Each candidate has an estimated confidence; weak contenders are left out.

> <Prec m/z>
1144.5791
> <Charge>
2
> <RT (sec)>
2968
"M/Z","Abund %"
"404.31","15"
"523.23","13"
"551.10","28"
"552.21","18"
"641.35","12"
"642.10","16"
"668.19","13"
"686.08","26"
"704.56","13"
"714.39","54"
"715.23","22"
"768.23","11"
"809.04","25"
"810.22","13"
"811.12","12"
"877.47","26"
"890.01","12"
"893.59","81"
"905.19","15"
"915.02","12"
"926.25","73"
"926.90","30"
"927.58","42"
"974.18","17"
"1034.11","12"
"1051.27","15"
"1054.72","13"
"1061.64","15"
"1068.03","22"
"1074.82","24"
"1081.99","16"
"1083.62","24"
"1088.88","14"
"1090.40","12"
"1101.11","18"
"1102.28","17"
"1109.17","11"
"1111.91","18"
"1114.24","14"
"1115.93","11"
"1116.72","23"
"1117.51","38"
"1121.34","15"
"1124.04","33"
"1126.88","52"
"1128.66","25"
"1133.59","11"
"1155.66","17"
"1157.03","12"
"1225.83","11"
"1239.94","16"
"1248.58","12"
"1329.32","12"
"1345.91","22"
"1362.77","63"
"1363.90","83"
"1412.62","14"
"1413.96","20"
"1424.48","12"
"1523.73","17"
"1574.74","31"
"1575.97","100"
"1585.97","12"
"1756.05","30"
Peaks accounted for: 926.25 = b6, 1362.77 = y11, 714.39 = b4, 1574.74 = y13, 551.10 = b3, 715.23 = b4 isotope, 1155.66 = b9, 404.31 = b2, 1412.62 = b11, 704.56 = y4, 523.23 = a3, 1248.58 = y9, 1133.59 = y8
Peptide: (+229.16)-SSFYPDGGDQETAK(+42.01)TGK(+229.16)
Confidence in the match: 0.99
Runners-up: none found
Modifications: a TMT 6/10/11-plex tag on the N-terminus, acetylation on K14 and a TMT 6/10/11-plex tag on K17; Monoisotopic mass: 2287.1374 Da; Error: +2.7 ppm; Bond coverage: 8 of 16; Precursor neutral mass: 2287.144 Da

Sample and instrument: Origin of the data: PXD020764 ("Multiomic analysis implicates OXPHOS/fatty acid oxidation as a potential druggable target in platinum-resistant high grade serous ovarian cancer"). Species sampled: Homo sapiens. Cell lysates digested, acetyl-lysine peptides enriched with an antibody, TMT-10plex labelled with a pooled bridge channel, analysed by LC-MS/MS on an Orbitrap Fusion. Conditions of this sample: material: cells; health: high grade serous ovarian cancer; extract: acetyl-lysine peptide enrichment (acetylome); multiplexed conditions: cell line pairs (platinum-sensitive and resistant), carboplatin 8 h, 24 h or vehicle, plus bridge channel. Proteolytic enzyme: trypsin. Precursors were fragmented using CID; instrument: Orbitrap Fusion. Fragments were measured at unit resolution, so match them within 0.5 m/z.